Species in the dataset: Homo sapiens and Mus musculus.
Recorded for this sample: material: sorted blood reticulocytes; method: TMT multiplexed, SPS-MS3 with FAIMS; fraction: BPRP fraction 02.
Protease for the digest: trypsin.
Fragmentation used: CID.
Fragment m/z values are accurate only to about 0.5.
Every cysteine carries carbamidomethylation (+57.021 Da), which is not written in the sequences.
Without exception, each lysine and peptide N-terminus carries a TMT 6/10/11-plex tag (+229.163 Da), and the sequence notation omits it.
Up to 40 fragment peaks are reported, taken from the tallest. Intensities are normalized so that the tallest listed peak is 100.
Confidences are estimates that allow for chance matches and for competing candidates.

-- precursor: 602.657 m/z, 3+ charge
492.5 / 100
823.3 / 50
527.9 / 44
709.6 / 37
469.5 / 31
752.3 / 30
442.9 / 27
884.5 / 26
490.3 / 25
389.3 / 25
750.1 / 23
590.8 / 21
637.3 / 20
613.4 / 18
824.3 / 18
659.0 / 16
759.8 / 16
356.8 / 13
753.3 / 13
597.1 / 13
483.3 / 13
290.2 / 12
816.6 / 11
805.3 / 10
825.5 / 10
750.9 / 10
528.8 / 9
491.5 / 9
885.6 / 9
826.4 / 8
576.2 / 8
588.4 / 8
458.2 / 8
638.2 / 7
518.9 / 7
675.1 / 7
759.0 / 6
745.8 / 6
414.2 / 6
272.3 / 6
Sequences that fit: {"ALAQVDGVADFTVDR": "99%"}
Mods: only the fixed ones; Matched intensity: 73%; Order taken from the database: A1-L2, A3-Q4, V5-G7
Peak identities: 290.2 [y2], 389.3 [y3], 414.2 [b2], 442.9 [b7++], 483.3 [b8-H2O++], 490.3 [y4 or y9++], 492.5 [b8++], 518.9 [b9-H2O++], 527.9 [b9++], 588.4 [y11-H2O++], 613.4 [b4], 637.3 [y5], 638.2 [y5 iso1], 659.0 [b11++], 709.6 [b12++], 750.1 [b13-H2O++], 752.3 [y6], 759.0 [b13++], 816.6 [b14++], 823.3 [y7], 824.3 [y7 iso1], 884.5 [b7], 885.6 [b7 iso1]